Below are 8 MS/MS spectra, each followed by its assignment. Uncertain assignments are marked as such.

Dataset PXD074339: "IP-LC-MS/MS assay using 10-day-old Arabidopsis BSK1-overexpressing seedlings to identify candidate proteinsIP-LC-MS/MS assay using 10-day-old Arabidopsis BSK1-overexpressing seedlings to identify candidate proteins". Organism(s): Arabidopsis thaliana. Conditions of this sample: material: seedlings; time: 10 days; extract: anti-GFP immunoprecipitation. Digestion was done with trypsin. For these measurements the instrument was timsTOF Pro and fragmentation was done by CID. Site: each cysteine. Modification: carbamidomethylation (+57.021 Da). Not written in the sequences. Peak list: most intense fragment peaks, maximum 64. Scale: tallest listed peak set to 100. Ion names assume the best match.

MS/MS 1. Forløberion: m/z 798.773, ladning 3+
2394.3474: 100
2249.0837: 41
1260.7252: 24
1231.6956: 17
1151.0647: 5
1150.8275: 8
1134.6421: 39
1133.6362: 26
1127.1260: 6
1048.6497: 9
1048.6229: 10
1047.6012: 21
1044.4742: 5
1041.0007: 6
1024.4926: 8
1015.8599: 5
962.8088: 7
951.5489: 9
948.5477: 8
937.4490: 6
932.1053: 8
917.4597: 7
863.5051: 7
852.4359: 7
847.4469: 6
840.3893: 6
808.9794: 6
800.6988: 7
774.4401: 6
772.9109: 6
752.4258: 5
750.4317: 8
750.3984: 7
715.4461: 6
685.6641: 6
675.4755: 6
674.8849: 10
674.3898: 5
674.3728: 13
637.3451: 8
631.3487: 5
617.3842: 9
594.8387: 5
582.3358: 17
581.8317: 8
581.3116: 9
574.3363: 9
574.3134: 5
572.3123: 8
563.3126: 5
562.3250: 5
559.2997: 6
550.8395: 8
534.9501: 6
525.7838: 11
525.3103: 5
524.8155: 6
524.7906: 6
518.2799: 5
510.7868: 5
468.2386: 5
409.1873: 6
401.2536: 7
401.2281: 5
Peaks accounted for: 637.3451 [y6]; 750.4317 [y7 +L]; 863.5051 [y8 +I]; 1047.6012 [y10 +PS]; 1134.6421 [y11 +S]; 518.2799 [b4]; 468.2386 [b8++]; 524.7906 [b9++ +I]; 581.3116 [b10++ +I]; 1260.7252 [b11 +V]; 674.3728 [b12++ +S]; 559.2997 [y11-NH3++]; 917.4597 [b8-H2O]; 572.3123 [b10-H2O++]
Putative IDs:
- VDRFSKSDIIVSPSILSANFAK | 0.60

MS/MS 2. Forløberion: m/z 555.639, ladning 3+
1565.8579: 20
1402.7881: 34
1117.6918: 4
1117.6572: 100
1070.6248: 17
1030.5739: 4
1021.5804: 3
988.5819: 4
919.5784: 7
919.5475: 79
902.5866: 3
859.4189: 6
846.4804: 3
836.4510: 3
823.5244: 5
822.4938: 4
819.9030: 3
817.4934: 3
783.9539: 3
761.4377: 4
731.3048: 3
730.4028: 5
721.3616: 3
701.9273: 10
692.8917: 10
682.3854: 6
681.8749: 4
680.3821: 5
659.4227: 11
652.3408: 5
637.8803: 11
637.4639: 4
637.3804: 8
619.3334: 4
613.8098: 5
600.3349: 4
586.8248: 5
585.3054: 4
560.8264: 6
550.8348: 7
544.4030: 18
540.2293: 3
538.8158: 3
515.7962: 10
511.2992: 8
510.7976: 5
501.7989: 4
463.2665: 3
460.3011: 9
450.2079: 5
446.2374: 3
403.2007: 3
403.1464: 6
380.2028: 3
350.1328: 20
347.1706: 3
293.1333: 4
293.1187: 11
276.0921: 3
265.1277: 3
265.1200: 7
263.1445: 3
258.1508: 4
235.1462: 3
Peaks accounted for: 544.4030 [y4]; 659.4227 [y5 +D]; 822.4938 [y6 +Y]; 919.5475 [y7 +P]; 510.7976 [y8++ +T]; 1117.6572 [y9 +P]; 637.3804 [y11++ +GV]; 1402.7881 [y12 +E]; 1565.8579 [y13 +Y]; 263.1445 [b2 +VY]; 501.7989 [y8-H2O++]; 600.3349 [y10-NH3++]; 692.8917 [y12-H2O++]; 235.1462 [a2]; 265.1200 [int(YE-CO)]; 293.1187 [int(YE)]; 637.8803 [y11++ isotope]
Putative IDs:
- VYEGVPTPYDKIKR | 0.99

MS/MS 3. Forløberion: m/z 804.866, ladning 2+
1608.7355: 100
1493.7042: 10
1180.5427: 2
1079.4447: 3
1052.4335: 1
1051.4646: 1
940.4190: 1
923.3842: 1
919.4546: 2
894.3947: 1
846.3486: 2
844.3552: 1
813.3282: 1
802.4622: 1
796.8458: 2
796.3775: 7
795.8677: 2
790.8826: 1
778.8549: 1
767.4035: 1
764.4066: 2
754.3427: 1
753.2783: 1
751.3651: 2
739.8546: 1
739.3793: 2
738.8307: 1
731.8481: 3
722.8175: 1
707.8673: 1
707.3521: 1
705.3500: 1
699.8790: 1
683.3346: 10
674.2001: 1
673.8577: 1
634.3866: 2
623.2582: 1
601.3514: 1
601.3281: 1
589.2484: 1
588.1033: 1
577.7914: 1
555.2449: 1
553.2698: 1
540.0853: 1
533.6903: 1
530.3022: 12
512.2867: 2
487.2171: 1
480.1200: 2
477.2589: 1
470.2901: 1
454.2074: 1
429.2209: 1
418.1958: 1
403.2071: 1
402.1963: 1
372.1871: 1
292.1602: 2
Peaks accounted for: 530.3022 [y5]; 601.3281 [y6 +A]; 764.4066 [y7 +Y]; 1180.5427 [y11]; 683.3346 [y13++ +KG]; 1493.7042 [y14 +Q]; 372.1871 [b3 +DQK]; 429.2209 [b4 +G]; 1079.4447 [b10]; 512.2867 [y5-H2O]; 738.8307 [y14-NH3++]; 722.8175 [b14-H2O++]; 795.8677 [prec-H2O++]; 1608.7355 [prec]
Putative IDs:
- DQKGGDEDYAPGTQK | 0.90

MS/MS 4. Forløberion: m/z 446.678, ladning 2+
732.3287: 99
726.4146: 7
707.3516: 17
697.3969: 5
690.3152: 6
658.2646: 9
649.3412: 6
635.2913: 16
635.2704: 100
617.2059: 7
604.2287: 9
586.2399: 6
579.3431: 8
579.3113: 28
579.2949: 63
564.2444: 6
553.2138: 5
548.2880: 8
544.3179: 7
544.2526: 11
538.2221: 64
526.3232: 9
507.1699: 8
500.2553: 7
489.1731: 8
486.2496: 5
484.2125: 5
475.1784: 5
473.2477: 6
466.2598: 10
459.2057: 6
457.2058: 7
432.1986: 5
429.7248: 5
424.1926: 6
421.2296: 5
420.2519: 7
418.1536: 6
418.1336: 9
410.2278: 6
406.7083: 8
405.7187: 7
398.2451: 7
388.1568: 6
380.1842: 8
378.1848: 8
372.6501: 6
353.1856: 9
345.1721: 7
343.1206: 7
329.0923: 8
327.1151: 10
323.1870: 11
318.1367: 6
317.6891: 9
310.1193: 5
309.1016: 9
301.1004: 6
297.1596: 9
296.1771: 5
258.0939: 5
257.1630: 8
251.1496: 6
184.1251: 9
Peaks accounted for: 378.1848 [y3 +CAK]; 538.2221 [y4 +C]; 635.2704 [y5 +P]; 318.1367 [y5++]; 732.3287 [y6 +P]; 258.0939 [b2 +CP]
Putative IDs:
- CPPCCAK | 0.70

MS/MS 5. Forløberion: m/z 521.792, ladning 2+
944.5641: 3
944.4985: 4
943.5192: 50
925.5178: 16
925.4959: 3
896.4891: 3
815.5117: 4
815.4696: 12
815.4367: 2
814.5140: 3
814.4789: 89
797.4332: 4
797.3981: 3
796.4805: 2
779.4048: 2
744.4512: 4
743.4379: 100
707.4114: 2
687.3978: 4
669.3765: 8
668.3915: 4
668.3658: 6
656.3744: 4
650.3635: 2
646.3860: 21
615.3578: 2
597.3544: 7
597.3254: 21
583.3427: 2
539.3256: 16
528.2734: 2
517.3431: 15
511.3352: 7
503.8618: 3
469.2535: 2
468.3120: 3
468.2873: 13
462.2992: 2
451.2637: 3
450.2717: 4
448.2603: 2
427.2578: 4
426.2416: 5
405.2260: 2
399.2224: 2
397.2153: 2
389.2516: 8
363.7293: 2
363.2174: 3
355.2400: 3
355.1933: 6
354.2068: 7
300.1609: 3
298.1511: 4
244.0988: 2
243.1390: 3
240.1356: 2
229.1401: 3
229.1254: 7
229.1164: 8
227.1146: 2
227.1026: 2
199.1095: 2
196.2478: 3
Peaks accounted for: 743.4379 [y7]; 814.4789 [y8 +A]; 229.1164 [b2 +DL]; 300.1609 [b3 +A]; 399.2224 [b4 +V]; 896.4891 [b9]; 363.2174 [y7-H2O++]; 796.4805 [y8-H2O]; 797.4332 [y8-NH3]; 397.2153 [int(IDAP)]
Putative IDs:
- DLAVTIDAPK | 0.70

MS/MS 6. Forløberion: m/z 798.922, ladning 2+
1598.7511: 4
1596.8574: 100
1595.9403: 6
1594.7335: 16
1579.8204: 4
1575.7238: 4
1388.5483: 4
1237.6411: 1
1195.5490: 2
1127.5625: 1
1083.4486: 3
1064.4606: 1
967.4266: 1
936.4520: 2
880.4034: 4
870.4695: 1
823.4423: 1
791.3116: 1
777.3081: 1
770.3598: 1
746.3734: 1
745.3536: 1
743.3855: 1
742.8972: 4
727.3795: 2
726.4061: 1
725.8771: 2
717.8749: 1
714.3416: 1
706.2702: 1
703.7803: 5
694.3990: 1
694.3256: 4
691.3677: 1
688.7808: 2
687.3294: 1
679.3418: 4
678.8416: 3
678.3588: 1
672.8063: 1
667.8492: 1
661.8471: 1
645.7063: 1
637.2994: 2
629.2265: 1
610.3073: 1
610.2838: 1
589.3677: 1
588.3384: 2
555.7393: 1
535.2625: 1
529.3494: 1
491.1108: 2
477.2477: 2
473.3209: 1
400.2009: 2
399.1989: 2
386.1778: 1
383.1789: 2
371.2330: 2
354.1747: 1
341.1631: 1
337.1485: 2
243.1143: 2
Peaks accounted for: 473.3209 [y4]; 588.3384 [y5 +D]; 1127.5625 [y9]; 371.2330 [b3 +IKE]; 694.3990 [b6 +VSH]; 823.4423 [b7 +E]; 1237.6411 [b10 +WDL]; 725.8771 [b12++ +VN]; 610.3073 [b10-H2O++]; 1596.8574 [prec]
Putative IDs:
- IKEVSHEWDLVNK | 0.90

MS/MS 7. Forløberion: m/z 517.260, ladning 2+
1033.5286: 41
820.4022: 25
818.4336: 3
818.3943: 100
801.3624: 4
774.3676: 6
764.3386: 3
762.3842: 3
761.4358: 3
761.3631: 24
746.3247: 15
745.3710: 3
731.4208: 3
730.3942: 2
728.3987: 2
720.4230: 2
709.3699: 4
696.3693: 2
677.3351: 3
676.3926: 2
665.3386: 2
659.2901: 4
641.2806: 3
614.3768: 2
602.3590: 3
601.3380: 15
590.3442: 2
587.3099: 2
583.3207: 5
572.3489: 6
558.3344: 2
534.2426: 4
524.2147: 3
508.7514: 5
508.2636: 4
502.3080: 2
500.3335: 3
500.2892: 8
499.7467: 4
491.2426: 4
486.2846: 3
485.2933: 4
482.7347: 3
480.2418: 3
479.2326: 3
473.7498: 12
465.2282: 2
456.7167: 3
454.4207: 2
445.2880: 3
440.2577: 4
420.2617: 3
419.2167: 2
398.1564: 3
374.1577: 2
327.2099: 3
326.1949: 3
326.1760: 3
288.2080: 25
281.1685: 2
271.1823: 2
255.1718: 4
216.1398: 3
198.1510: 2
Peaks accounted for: 288.2080 [y2 +LR]; 500.2892 [y4 +PD]; 601.3380 [y5 +T]; 818.3943 [y7 +GC]; 473.7498 [y8++ +K]; 216.1398 [b2 +SK]; 534.2426 [b5 +GCT]; 746.3247 [b7 +PD]; 271.1823 [y2-NH3]; 801.3624 [y7-NH3]; 508.2636 [prec-H2O++]; 508.7514 [prec-NH3++]; 1033.5286 [prec]; 326.1760 [int(PDL)]
Putative IDs:
- SKGCTPDLR | 0.99

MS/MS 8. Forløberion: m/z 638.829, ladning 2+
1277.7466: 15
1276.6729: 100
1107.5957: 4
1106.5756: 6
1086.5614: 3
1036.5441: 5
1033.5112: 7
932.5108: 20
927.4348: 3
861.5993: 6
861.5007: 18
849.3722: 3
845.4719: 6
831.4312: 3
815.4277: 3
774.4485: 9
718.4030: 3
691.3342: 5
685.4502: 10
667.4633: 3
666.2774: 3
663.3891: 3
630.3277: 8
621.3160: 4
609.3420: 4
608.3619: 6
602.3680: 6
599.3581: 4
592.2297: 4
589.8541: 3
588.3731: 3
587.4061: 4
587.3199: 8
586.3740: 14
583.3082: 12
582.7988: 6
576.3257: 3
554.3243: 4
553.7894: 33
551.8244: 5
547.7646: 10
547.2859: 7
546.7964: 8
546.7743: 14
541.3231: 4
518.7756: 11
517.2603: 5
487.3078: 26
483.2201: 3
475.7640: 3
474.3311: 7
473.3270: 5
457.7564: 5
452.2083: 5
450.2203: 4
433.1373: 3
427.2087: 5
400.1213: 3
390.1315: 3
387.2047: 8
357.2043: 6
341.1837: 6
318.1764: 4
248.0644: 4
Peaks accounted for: 487.3078 [y4]; 586.3740 [y5 +V]; 685.4502 [y6 +V]; 845.4719 [y7 +C]; 932.5108 [y8 +S]; 546.7743 [y9++ +C]; 592.2297 [b5]; 1033.5112 [b9]; 517.2603 [b9++]; 457.7564 [y8-H2O++]; 630.3277 [prec-NH3++]; 1276.6729 [prec]
Putative IDs:
- IACSCVVSRPK | 0.99